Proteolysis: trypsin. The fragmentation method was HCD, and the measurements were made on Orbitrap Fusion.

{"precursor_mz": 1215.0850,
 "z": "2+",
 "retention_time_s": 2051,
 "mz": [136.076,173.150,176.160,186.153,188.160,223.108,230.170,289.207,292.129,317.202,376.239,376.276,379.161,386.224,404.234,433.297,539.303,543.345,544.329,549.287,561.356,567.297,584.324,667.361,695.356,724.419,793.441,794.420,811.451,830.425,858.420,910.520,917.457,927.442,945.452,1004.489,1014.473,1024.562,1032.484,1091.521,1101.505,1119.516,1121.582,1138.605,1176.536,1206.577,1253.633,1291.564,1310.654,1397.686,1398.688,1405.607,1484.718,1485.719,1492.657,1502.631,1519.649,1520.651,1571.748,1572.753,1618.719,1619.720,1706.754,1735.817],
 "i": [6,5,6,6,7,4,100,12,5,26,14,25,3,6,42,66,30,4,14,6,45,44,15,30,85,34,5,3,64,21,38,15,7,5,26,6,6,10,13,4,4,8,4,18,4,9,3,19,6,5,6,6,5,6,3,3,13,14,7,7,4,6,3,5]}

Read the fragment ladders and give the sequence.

The precursor m/z of 1215.0850 at charge 2+ translates to a neutral mass of 2428.155 Da.

y ladder, starting at 19.018 for water plus a proton, read from the C-terminus:
y1 376.276: +357.258 = K(+229.16)
y2 433.297: +57.021 = G
y3 561.356: +128.059 = Q
y4 724.419: +163.063 = Y
y5 811.451: +87.032 = S
y6 910.520: +99.069 = V
y7 1024.562: +114.042 = N
y8 1138.605: +114.043 = N
y9 1253.633: +115.028 = D
y10 1310.654: +57.021 = G
y11 1397.686: +87.032 = S
y12 1484.718: +87.032 = S
y13 1571.748: +87.030 = S
From the last y ion up to MH+: 857.41 = a gap, not read here

b ladder from the N-terminus, baseline proton = 1.007:
b1 317.202: +316.195 = S with the terminal +229.16
b2 404.234: +87.032 = S
b3 567.297: +163.063 = Y
b4 695.356: +128.059 = Q
b5 858.420: +163.064 = Y
b6 945.452: +87.032 = S
b7 1032.484: +87.032 = S
b8 1119.516: +87.032 = S
b9 1176.536: +57.020 = G
b10 1291.564: +115.028 = D
b11 1405.607: +114.043 = N
b12 1519.649: +114.042 = N
b13 1618.719: +99.070 = V

Peptide match (tmt)-SSYQYSSSGDNNVSYQGK(tmt); calc. mass 2428.155 Da.

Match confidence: secure
Peak annotations:
136.076,imm(Y)
230.170,cleaved tag
289.207,a(1)+
292.129,internal YQ
317.202,b(1)+
376.239,a(2)+
376.276,y(1)+
379.161,internal SYQ
386.224,b(2)-H2O+
404.234,b(2)+
433.297,y(2)+
539.303,a(3)+
543.345,y(3)-H2O+
544.329,y(3)-NH3+
549.287,b(3)-H2O+
561.356,y(3)+
567.297,b(3)+
667.361,a(4)+
695.356,b(4)+
724.419,y(4)+
793.441,y(5)-H2O+
794.420,y(5)-NH3+
811.451,y(5)+
830.425,a(5)+
858.420,b(5)+
910.520,y(6)+
917.457,a(6)+
927.442,b(6)-H2O+
945.452,b(6)+
1004.489,a(7)+
1014.473,b(7)-H2O+
1024.562,y(7)+
1032.484,b(7)+
1091.521,a(8)+
1101.505,b(8)-H2O+
1119.516,b(8)+
1121.582,y(8)-NH3+
1138.605,y(8)+
1176.536,b(9)+
1206.577,precursor-NH3++
1253.633,y(9)+
1291.564,b(10)+
1310.654,y(10)+
1397.686,y(11)+
1398.688,y(11)+ M+1
1405.607,b(11)+
1484.718,y(12)+
1485.719,y(12)+ M+1
1502.631,b(12)-NH3+
1519.649,b(12)+
1520.651,b(12)+ M+1
1571.748,y(13)+
1572.753,y(13)+ M+1
1618.719,b(13)+
1619.720,b(13)+ M+1